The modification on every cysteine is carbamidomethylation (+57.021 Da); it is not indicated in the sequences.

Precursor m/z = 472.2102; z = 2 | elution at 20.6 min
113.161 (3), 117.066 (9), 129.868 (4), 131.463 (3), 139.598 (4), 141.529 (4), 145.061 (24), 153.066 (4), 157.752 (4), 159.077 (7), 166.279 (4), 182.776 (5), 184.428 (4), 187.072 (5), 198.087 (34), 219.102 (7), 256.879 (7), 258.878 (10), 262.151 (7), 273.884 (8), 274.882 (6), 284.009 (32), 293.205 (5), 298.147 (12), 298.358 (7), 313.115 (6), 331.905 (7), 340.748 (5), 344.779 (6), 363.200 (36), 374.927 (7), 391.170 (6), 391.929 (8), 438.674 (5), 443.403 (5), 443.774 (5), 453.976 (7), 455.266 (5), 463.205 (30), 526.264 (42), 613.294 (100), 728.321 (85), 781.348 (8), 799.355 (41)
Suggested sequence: GSADSYTSR
Probability: 99%
Modifications: none
Chemical formula: C37H58N12O17
Explained intensity: 70%
Bond coverage: 6 of 8
Order not fixed by the main ion series: G1-S2, S8-R9
Peak identities: 613.294 y5 | 728.321 y6 | 526.264 y4 | 799.355 y7 | 363.200 y3 | 198.087 b3-H2O | 463.205 precursor-H2O++ | 145.061 b2 | 298.147 y5-H2O++ | 117.066 a2 | 781.348 y7-H2O | 159.077 internal SA | 262.151 y2 | 313.115 b4-H2O | 187.072 internal AD

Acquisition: The sample derives from Homo sapiens. Dissociation method: HCD.